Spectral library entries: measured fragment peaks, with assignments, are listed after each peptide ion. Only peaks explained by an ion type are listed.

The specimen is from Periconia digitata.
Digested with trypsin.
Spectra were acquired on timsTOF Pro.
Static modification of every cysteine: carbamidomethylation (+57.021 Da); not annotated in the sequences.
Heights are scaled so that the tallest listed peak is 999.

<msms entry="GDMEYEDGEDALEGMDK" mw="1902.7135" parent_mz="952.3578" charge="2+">
<mass_to_charge>1903.713 1731.657 1600.631 1471.594 1454.529 1453.585 1325.465 1308.518 1290.498 1212.403 1179.476 1064.444 1026.332 1007.440 943.354 878.387 840.262 763.359 725.238 707.236 692.324 596.197 579.236 578.186 568.201 450.198 433.135 405.144</mass_to_charge>
<relInt>999 71 54 79 13 20 14 81 13 12 80 99 30 20 35 70 43 43 84 14 37 63 46 11 12 54 47 16</relInt>
<ann>"precursor" "y15" "y14" "y13" "b13" "y13-H2O" "b12" "y12" "y12-H2O" "b11" "y11" "y10" "b9" "y9" "precursor-H2O++" "y8" "b7" "y7" "b6" "b6-H2O" "y6" "b5" "y5" "b5-H2O" "a5" "y4" "b4" "a4"</ann>
</msms>
Estimated confidence: 0.99